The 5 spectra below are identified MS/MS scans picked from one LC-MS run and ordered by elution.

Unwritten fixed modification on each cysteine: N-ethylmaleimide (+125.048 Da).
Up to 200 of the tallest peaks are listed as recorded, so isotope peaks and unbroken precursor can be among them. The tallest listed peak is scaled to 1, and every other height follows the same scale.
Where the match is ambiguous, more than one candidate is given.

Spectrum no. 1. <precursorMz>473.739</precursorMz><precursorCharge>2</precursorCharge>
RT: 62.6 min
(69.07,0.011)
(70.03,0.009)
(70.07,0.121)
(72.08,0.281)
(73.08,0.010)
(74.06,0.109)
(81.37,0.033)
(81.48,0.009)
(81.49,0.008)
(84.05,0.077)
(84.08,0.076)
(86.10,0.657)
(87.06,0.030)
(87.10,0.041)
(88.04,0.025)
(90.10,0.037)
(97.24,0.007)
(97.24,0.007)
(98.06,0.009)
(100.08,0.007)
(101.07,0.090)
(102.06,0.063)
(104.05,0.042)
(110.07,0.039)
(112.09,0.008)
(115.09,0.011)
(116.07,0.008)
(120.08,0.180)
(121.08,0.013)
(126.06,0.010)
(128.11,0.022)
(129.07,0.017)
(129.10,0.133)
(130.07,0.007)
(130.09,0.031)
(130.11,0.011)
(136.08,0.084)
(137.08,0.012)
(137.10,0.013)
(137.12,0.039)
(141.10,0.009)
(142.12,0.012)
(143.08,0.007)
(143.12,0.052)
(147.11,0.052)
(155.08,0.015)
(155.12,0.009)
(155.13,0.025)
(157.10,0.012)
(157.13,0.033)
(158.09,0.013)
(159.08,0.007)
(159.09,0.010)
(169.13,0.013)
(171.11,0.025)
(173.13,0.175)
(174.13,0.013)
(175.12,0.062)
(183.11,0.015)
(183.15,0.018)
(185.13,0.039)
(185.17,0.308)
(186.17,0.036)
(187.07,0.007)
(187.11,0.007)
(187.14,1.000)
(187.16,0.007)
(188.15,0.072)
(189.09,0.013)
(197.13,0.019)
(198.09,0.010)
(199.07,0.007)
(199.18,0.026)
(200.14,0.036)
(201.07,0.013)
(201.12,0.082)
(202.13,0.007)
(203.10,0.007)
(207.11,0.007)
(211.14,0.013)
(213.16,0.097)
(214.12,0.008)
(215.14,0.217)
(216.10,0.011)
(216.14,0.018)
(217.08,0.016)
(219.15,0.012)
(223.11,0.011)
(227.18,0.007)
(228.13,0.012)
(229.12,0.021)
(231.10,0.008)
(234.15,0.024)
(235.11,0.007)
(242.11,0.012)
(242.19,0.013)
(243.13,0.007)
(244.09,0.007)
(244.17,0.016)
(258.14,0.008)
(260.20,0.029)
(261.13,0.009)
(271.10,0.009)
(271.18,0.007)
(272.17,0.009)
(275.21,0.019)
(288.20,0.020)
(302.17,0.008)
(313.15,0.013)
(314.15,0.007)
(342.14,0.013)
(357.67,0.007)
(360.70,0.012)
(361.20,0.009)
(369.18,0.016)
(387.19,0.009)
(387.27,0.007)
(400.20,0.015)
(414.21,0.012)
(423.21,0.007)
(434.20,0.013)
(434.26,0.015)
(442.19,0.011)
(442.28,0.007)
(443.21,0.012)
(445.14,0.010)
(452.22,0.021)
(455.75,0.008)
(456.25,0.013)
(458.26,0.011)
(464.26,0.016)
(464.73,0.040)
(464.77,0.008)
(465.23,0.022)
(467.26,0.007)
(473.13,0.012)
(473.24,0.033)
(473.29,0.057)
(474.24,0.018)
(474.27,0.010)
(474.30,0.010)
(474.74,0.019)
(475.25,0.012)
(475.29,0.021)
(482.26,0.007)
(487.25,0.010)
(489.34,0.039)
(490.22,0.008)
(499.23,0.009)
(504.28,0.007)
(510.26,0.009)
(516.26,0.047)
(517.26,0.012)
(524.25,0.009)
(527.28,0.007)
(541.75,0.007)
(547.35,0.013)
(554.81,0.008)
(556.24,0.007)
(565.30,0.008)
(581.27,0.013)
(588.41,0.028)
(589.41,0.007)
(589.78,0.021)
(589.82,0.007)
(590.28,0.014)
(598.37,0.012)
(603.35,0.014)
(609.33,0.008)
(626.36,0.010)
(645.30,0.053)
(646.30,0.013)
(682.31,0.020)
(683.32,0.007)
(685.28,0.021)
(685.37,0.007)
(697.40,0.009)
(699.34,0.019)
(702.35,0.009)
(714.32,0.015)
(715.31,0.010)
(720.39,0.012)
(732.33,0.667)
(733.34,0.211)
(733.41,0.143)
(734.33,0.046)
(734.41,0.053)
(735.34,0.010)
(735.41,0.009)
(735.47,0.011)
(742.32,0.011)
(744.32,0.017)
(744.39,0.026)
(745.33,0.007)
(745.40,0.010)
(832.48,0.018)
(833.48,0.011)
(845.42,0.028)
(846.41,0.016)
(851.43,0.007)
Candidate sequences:
#1 TLSECLR 0.99
Monoisotopic mass: 945.4590 Da
Taxon: Drosophila melanogaster
Peak identities:
74.06	a1
84.05	E-H2O immonium
86.10	L/I immonium
87.10	L/I immonium isotope
102.06	E immonium
112.09	R-NH3 immonium
158.09	y1-NH3
173.13	int LS-CO
174.13	int LS-CO isotope
175.12	y1
183.11	int LS-H2O
187.14	a2
188.15	a2 isotope
189.09	int SE-CO
197.13	b2-H2O
199.07	int SE-H2O
201.12	int LS
202.13	int LS isotope
215.14	b2
216.14	b2 isotope
217.08	int SE
271.18	y2-NH3
288.20	y2
302.17	b3
357.67	y5-H2O^2
414.21	y6-H2O^2
423.21	y6^2
445.14	int SEC
464.73	p-H2O^2
465.23	p-H2O^2 isotope
499.23	y3-NH3
516.26	y3
517.26	y3 isotope
645.30	y4
646.30	y4 isotope
714.32	y5-H2O
715.31	y5-NH3
732.33	y5
733.34	y5 isotope
734.33	y5 2nd isotope
735.34	y5 3rd isotope
845.42	y6

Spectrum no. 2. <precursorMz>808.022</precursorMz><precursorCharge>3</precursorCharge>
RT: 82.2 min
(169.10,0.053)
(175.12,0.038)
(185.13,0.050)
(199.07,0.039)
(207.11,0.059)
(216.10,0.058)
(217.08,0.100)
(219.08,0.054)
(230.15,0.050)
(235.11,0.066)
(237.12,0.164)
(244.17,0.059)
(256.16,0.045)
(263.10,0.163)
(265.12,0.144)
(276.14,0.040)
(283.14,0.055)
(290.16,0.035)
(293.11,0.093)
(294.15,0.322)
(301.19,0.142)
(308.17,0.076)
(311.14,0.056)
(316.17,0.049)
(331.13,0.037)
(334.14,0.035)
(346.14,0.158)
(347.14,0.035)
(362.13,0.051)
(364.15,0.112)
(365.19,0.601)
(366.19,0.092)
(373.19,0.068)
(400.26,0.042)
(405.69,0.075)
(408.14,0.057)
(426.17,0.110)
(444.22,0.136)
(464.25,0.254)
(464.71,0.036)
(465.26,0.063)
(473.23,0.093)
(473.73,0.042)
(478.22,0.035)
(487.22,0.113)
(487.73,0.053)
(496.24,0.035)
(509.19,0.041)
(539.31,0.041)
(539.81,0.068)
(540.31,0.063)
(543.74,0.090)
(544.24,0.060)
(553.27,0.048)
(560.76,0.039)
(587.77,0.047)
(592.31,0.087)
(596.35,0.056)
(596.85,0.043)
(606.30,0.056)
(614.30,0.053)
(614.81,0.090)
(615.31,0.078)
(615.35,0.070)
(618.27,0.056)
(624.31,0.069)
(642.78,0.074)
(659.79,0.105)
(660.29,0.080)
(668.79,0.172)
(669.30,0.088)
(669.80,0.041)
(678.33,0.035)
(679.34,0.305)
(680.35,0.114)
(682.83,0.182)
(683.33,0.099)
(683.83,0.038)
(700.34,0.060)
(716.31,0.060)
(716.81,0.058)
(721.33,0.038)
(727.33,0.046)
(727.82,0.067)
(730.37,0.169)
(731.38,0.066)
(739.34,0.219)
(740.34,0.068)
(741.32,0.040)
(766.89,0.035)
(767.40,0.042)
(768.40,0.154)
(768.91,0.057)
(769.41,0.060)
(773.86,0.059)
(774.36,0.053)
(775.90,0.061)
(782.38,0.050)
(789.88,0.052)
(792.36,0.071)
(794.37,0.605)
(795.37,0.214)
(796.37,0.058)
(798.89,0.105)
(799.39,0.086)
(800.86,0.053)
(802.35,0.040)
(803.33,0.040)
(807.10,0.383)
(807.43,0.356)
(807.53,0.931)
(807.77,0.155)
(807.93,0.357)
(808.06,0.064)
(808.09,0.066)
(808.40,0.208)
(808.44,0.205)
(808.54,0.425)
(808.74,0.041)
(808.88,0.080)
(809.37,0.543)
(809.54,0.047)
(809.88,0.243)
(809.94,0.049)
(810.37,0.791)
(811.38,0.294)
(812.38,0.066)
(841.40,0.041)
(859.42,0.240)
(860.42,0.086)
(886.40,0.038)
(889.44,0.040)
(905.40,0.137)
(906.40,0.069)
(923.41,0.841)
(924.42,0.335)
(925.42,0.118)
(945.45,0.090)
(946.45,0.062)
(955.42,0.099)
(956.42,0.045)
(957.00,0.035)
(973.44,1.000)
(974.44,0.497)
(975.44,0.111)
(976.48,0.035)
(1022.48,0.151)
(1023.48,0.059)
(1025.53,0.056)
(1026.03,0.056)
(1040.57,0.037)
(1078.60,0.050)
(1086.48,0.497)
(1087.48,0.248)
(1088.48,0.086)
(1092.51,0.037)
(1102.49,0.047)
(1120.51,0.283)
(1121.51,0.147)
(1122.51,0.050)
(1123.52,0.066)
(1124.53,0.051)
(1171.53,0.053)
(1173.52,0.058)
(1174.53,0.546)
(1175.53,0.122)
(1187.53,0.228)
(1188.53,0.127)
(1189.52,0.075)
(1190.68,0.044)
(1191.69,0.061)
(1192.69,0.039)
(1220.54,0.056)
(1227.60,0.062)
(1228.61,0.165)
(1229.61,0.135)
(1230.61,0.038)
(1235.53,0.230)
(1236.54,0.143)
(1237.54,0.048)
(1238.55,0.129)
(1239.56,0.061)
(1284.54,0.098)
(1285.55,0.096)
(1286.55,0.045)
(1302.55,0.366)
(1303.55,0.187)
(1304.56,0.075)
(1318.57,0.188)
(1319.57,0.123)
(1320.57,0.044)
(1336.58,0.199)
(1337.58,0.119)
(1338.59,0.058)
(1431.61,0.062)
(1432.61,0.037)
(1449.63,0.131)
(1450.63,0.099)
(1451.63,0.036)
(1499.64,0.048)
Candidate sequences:
#1 GLHSGTADAYFDTYEDSQVAM[Oxidation]K 0.99
Monoisotopic mass: 2421.0431 Da
Taxon: Drosophila melanogaster
Peak identities:
199.07	int DT-H2O
207.11	int AY-CO
216.10	int SQ
217.08	int DT
219.08	int AM[Oxidation]
230.15	y2-CH4SO
235.11	int AY
237.12	int TY-CO
263.10	int FD
265.12	int TY
276.14	y2-H2O
283.14	int YF-CO
290.16	b3-H2O
293.11	int YE
294.15	y2
301.19	y3-CH4SO
308.17	b3
311.14	int YF
331.13	int DSQ
346.14	int FDT-H2O
347.14	int FDT-H2O isotope
364.15	int FDT
365.19	y3
366.19	y3 isotope
400.26	y4-CH4SO
405.69	b9^2
408.14	int YED
426.17	int YFD
464.25	y4
465.26	y4 isotope
478.22	b10-H2O^2
487.22	b10^2
487.73	b10^2 isotope
543.74	y9^2
544.24	y9^2 isotope
553.27	b6
560.76	b11^2
592.31	y5
606.30	b7-H2O
615.35	y6-CH4SO
618.27	b12^2
624.31	b7
659.79	b13-H2O^2
660.29	b13-H2O^2 isotope
668.79	b13^2
669.30	b13^2 isotope
669.80	b13^2 2nd isotope
679.34	y6
680.35	y6 isotope
716.31	y12-H2O^2
716.81	y12-H2O^2 isotope
721.33	b8-H2O
730.37	y7-CH4SO
731.38	y7-CH4SO isotope
739.34	b8
740.34	b8 isotope
741.32	b14-H2O^2
782.38	a9
792.36	b9-H2O
794.37	y7
795.37	y7 isotope
802.35	p-NH3^3
810.37	b9
811.38	b9 isotope
812.38	b9 2nd isotope
859.42	y8-CH4SO
860.42	y8-CH4SO isotope
905.40	y8-H2O
906.40	y8-H2O isotope
923.41	y8
924.42	y8 isotope
925.42	y8 2nd isotope
945.45	a10
946.45	a10 isotope
955.42	b10-H2O
956.42	b10-H2O isotope
973.44	b10
974.44	b10 isotope
975.44	b10 2nd isotope
1022.48	y9-CH4SO
1023.48	y9-CH4SO isotope
1086.48	y9
1087.48	y9 isotope
1088.48	y9 2nd isotope
1092.51	a11
1102.49	b11-H2O
1120.51	b11
1121.51	b11 isotope
1122.51	b11 2nd isotope
1123.52	y10-CH4SO
1124.53	y10-CH4SO isotope
1187.53	y10
1188.53	y10 isotope
1189.52	y10 2nd isotope
1235.53	b12
1236.54	b12 isotope
1237.54	b12 2nd isotope
1238.55	y11-CH4SO
1239.56	y11-CH4SO isotope
1284.54	y11-H2O
1285.55	y11-H2O isotope
1286.55	y11-H2O 2nd isotope
1302.55	y11
1303.55	y11 isotope
1304.56	y11 2nd isotope
1318.57	b13-H2O
1319.57	b13-H2O isotope
1320.57	b13-H2O 2nd isotope
1336.58	b13
1337.58	b13 isotope
1338.59	b13 2nd isotope
1431.61	y12-H2O
1432.61	y12-H2O isotope
1449.63	y12
1450.63	y12 isotope
1451.63	y12 2nd isotope
1499.64	b14

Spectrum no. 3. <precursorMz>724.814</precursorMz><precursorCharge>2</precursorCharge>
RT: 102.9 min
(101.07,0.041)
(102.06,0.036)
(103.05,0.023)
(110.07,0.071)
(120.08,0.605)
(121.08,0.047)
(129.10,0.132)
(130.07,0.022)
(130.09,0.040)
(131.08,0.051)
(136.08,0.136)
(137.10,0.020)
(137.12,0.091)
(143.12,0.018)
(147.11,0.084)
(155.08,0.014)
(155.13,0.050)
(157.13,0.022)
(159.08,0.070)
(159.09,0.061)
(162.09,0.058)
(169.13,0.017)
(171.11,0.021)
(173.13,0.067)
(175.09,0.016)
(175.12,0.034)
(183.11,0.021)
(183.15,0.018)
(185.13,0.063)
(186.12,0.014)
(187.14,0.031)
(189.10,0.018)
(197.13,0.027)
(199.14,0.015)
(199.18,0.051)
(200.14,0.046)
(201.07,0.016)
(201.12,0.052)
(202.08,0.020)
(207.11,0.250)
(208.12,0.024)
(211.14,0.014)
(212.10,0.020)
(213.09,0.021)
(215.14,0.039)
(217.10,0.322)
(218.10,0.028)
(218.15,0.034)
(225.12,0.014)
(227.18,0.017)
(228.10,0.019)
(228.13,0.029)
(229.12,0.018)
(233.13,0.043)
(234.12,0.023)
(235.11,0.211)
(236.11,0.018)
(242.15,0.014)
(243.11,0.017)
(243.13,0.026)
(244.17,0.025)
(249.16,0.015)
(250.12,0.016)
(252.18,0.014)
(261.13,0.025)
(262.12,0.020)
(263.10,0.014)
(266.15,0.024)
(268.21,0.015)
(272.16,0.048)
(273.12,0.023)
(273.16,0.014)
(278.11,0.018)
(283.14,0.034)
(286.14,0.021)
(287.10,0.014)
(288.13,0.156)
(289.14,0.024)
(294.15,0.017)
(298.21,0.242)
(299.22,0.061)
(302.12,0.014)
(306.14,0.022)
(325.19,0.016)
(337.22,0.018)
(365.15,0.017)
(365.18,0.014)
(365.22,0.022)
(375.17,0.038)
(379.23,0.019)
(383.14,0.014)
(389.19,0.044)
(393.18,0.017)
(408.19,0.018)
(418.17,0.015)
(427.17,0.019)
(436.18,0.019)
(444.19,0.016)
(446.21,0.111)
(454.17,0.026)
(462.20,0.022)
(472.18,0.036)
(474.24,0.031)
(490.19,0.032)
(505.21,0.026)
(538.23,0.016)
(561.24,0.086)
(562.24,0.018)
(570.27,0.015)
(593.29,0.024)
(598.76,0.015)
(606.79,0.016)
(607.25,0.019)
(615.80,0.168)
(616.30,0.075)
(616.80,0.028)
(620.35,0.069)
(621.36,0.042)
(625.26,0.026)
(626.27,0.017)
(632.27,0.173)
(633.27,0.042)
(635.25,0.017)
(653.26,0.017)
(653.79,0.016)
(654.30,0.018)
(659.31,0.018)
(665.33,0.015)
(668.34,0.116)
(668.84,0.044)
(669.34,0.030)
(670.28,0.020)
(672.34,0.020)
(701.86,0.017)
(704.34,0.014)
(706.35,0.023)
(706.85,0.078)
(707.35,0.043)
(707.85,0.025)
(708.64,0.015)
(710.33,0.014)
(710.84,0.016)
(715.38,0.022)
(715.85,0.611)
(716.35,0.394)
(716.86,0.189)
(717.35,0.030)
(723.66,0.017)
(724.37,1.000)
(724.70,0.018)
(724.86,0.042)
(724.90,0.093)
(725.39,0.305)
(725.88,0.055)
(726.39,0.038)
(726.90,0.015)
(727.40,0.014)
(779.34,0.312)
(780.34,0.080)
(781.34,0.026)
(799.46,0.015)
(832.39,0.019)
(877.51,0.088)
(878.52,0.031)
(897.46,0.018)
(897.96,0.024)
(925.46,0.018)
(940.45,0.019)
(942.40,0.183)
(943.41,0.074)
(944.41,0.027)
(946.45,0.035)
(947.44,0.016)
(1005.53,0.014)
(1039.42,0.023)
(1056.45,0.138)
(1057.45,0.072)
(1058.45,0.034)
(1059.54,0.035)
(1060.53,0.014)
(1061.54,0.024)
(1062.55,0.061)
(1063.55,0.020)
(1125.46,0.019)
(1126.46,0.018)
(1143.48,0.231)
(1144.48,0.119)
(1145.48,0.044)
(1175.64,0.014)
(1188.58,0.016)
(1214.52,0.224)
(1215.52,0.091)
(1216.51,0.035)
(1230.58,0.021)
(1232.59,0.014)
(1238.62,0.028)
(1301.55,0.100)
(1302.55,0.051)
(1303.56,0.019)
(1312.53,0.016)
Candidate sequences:
#1 FSASNYFADCAK 0.99
Monoisotopic mass: 1447.6078 Da
Taxon: Drosophila melanogaster
Peak identities:
120.08	F immonium
121.08	F immonium isotope
129.10	y1-H2O
130.09	y1-NH3
131.08	int SA-CO
136.08	Y immonium
147.11	y1
159.08	int SA
200.14	y2-H2O
201.12	y2-NH3
202.08	int SN
207.11	a2
208.12	a2 isotope
217.10	b2-H2O
218.10	b2-H2O isotope
218.15	y2
235.11	b2
236.11	b2 isotope
250.12	int NY-CO
273.12	int ASN
278.11	int NY
288.13	b3-H2O
289.14	b3-H2O isotope
306.14	b3
365.15	int SNY
365.18	a4
375.17	b4-H2O
393.18	b4
436.18	int ASNY
446.21	y3
490.19	b5-NH3
561.24	y4
562.24	y4 isotope
598.76	y10-H2O^2
632.27	y5
633.27	y5 isotope
653.26	b6-NH3
670.28	b6
779.34	y6
780.34	y6 isotope
781.34	y6 2nd isotope
942.40	y7
943.41	y7 isotope
944.41	y7 2nd isotope
1039.42	y8-NH3
1056.45	y8
1057.45	y8 isotope
1058.45	y8 2nd isotope
1125.46	y9-H2O
1126.46	y9-H2O isotope
1143.48	y9
1144.48	y9 isotope
1145.48	y9 2nd isotope
1214.52	y10
1215.52	y10 isotope
1216.51	y10 2nd isotope
1301.55	y11
1302.55	y11 isotope
1303.56	y11 2nd isotope

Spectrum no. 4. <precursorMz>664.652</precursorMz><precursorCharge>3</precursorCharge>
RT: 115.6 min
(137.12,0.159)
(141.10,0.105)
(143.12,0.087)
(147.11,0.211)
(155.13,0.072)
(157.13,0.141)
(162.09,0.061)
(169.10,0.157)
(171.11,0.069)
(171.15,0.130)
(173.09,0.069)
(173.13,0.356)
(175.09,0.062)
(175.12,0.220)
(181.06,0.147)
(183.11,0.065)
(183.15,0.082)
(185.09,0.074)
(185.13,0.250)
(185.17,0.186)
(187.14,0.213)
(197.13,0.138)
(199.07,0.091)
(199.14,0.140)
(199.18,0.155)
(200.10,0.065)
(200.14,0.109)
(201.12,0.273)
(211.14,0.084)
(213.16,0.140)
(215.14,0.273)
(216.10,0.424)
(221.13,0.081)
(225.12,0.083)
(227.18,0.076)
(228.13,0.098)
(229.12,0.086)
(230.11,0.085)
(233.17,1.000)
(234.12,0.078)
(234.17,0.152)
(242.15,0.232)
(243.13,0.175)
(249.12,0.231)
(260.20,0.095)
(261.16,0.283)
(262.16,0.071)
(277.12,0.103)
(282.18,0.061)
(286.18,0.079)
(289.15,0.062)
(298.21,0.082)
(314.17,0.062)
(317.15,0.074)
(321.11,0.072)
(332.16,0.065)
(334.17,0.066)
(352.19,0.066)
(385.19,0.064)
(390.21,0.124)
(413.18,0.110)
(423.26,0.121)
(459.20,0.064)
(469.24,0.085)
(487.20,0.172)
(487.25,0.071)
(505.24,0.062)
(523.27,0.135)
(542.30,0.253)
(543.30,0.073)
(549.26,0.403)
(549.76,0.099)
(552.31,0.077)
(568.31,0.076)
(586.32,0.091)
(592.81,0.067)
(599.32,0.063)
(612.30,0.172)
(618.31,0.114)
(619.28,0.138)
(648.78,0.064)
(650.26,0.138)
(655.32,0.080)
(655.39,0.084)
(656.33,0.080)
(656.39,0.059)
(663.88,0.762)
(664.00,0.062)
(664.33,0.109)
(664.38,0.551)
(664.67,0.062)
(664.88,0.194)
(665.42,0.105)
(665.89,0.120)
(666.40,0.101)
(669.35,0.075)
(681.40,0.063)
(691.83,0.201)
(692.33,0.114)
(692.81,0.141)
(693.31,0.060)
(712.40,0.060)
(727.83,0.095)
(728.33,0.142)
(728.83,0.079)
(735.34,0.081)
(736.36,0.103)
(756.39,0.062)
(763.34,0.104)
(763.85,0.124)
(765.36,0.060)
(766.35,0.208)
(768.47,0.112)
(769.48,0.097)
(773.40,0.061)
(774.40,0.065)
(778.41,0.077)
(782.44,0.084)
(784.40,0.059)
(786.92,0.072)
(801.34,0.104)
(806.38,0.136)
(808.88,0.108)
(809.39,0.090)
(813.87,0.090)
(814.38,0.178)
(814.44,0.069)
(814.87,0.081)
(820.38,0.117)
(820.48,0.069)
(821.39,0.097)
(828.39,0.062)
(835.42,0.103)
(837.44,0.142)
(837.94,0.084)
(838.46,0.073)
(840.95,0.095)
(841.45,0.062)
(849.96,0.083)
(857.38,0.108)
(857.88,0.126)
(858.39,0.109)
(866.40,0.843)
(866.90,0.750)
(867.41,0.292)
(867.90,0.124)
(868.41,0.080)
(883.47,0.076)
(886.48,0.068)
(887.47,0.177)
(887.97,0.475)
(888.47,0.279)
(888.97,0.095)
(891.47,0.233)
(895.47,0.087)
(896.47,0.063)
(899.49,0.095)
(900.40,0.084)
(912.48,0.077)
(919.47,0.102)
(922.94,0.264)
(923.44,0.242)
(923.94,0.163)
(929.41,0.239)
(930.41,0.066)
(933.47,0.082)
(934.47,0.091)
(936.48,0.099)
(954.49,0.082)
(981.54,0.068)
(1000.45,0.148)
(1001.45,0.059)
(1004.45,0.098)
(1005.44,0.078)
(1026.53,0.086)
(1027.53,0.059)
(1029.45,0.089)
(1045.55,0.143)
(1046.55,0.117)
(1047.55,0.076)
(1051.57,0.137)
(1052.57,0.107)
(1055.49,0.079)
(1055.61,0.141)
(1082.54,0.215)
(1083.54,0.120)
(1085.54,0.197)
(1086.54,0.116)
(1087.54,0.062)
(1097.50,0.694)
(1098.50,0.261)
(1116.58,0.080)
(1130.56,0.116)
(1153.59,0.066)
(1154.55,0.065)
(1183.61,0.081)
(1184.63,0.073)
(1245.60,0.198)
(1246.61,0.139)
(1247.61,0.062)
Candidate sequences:
#1 FLDSFHYSQSDIEYLK 0.99
Monoisotopic mass: 1990.9313 Da
Taxon: Drosophila melanogaster
Peak identities:
147.11	y1
233.17	a2
234.17	a2 isotope
260.20	y2
261.16	b2
262.16	b2 isotope
423.26	y3
487.20	int DSFH
552.31	y4
691.83	y11^2
692.33	y11^2 isotope
808.88	y13^2
809.39	y13^2 isotope
866.40	y14^2
866.90	y14^2 isotope
867.41	y14^2 2nd isotope
867.90	y14^2 3rd isotope
922.94	y15^2
923.44	y15^2 isotope
923.94	y15^2 2nd isotope
1082.54	y9
1083.54	y9 isotope
1245.60	y10
1246.61	y10 isotope
1247.61	y10 2nd isotope

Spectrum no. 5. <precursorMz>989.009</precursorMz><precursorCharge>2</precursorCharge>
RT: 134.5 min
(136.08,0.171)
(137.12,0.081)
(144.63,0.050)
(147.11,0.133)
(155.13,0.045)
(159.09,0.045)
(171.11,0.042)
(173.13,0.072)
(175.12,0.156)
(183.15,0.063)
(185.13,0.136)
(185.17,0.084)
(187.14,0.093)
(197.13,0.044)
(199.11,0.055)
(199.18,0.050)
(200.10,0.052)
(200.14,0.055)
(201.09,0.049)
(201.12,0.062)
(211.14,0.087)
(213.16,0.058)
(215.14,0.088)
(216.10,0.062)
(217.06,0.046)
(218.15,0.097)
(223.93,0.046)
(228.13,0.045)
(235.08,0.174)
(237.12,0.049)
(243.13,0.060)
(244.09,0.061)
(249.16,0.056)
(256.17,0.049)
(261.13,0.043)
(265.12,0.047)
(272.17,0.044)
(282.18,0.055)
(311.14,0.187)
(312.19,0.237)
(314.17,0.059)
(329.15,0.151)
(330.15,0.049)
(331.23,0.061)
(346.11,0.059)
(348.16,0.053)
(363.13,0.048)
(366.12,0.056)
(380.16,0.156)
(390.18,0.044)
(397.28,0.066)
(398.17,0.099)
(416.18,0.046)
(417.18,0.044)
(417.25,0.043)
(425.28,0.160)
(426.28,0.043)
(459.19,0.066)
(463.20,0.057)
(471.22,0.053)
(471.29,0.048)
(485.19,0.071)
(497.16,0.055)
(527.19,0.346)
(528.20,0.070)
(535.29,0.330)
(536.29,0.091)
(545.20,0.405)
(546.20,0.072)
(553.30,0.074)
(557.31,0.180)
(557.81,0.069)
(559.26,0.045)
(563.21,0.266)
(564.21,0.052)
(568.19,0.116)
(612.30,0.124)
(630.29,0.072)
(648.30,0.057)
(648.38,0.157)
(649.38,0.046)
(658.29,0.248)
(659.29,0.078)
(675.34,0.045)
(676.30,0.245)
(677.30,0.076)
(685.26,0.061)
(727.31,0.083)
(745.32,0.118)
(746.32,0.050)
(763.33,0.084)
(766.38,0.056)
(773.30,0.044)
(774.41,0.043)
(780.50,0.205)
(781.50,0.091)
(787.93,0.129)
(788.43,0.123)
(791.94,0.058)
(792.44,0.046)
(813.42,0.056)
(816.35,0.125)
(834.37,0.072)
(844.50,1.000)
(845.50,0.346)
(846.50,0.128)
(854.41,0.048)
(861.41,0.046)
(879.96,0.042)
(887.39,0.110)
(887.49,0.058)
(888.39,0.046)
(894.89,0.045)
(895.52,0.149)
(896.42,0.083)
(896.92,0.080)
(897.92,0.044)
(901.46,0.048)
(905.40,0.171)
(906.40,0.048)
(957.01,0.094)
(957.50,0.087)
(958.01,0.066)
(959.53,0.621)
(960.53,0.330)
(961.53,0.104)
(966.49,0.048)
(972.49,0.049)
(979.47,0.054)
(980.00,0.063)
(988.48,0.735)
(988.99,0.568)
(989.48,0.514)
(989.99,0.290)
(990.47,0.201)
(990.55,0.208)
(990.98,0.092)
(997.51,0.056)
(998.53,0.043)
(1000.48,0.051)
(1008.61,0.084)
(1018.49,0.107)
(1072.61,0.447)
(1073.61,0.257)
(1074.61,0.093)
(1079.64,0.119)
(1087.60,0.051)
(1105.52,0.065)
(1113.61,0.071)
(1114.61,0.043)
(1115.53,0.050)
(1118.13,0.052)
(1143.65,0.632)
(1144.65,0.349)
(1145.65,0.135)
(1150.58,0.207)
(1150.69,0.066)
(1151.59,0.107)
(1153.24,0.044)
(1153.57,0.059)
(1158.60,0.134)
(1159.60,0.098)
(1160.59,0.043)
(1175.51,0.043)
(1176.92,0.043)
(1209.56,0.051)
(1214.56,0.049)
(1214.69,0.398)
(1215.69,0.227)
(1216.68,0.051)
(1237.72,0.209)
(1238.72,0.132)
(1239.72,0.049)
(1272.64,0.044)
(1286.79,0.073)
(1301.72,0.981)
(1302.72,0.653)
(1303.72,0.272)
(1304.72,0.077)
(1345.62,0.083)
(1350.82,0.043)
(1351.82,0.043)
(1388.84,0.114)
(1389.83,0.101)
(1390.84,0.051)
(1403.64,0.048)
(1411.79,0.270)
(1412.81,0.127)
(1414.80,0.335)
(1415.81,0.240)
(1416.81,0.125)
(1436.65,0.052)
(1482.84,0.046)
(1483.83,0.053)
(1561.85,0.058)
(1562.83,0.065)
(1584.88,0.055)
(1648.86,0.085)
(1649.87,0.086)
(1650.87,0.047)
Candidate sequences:
#1 EAQSM[Oxidation]ISAAIDPVIGM[Oxidation]LAK 0.99
Monoisotopic mass: 1975.9959 Da
Taxon: Drosophila melanogaster
Peak identities:
147.11	y1
171.11	int IG
185.13	int AI
185.17	int VI-CO
197.13	int PV
200.10	int AQ
200.14	y2-H2O
201.09	b2
201.12	y2-NH3
213.16	int VI
216.10	int QS
217.06	int SM[Oxidation]-H2O
218.15	y2
235.08	int SM[Oxidation]
256.17	int AAI
261.13	int M[Oxidation]I
311.14	b3-H2O
329.15	b3
330.15	int SM[Oxidation]I-H2O
331.23	y3
348.16	int SM[Oxidation]I
363.13	int QSM[Oxidation]
398.17	b4-H2O
416.18	b4
471.29	y5-CH4SO
535.29	y5
536.29	y5 isotope
545.20	b5-H2O
546.20	b5-H2O isotope
563.21	b5
564.21	b5 isotope
612.30	b6-CH4SO
648.30	a6
648.38	y6
649.38	y6 isotope
658.29	b6-H2O
659.29	b6-H2O isotope
676.30	b6
677.30	b6 isotope
745.32	b7-H2O
746.32	b7-H2O isotope
763.33	b7
780.50	y8-CH4SO
781.50	y8-CH4SO isotope
816.35	b8-H2O
834.37	b8
844.50	y8
845.50	y8 isotope
846.50	y8 2nd isotope
879.96	y17-H2O^2
887.39	b9-H2O
888.39	b9-H2O isotope
895.52	y9-CH4SO
905.40	b9
906.40	b9 isotope
957.01	p-CH4SO^2
959.53	y9
960.53	y9 isotope
961.53	y9 2nd isotope
980.00	p-H2O^2
1000.48	b10-H2O
1008.61	y10-CH4SO
1018.49	b10
1072.61	y10
1073.61	y10 isotope
1074.61	y10 2nd isotope
1079.64	y11-CH4SO
1143.65	y11
1144.65	y11 isotope
1145.65	y11 2nd isotope
1150.69	y12-CH4SO
1214.69	y12
1215.69	y12 isotope
1216.68	y12 2nd isotope
1237.72	y13-CH4SO
1238.72	y13-CH4SO isotope
1239.72	y13-CH4SO 2nd isotope
1301.72	y13
1302.72	y13 isotope
1303.72	y13 2nd isotope
1304.72	y13 3rd isotope
1414.80	y14
1415.81	y14 isotope
1416.81	y14 2nd isotope
1561.85	y15
1584.88	y16-CH4SO
1648.86	y16
1649.87	y16 isotope
1650.87	y16 2nd isotope

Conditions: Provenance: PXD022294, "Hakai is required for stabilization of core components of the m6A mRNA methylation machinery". The sample material stems from Drosophila melanogaster. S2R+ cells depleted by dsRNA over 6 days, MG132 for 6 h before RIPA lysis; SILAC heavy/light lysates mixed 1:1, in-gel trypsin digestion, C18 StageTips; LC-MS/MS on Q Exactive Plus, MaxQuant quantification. Recorded for this sample: strain: S2R+; material: cells; silac mix: Hakai knockdown (heavy) vs lacZ control knockdown (light), forward. The protease here was trypsin. MS2 spectra: HCD, acquired on Q Exactive Plus.